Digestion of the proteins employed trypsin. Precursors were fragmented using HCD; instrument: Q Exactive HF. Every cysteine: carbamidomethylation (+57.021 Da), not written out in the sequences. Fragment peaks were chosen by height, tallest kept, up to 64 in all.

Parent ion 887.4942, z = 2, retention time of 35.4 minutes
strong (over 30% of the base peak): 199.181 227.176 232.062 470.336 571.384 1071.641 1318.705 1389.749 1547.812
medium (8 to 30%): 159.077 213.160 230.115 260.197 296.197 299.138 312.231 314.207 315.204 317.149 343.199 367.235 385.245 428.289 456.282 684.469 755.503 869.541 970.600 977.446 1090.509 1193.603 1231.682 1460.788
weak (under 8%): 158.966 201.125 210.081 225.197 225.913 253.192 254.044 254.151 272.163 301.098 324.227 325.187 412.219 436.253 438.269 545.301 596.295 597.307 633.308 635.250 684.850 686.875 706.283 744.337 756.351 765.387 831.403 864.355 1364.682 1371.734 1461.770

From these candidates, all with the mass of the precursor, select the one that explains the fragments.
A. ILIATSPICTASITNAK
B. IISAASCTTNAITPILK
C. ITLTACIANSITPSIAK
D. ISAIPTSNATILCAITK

Candidate B, IISAASCTTNAITPILK. Matched b and y ions stand at 2 for A, 18 for B, 0 for C and 4 for D.

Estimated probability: 99%
Annotated peaks:
159.077,int(SA)
199.181,a2
201.125,int(IS)
227.176,b2
230.115,int(SAA)
254.151,int(ISA-H2O)
260.197,y2
272.163,int(ISA)
296.197,b3-H2O
299.138,int(TTN-H2O)
314.207,b3
317.149,int(TTN)
324.227,int(PIL)
343.199,int(ISAA)
367.235,b4-H2O
385.245,b4
428.289,a5
438.269,b5-H2O
456.282,b5
470.336,y4
571.384,y5
684.469,y6
755.503,y7
869.541,y8
970.600,y9
1071.641,y10
1090.509,b11
1231.682,y11
1318.705,y12
1371.734,y13-H2O
1389.749,y13
1460.788,y14
1547.812,y15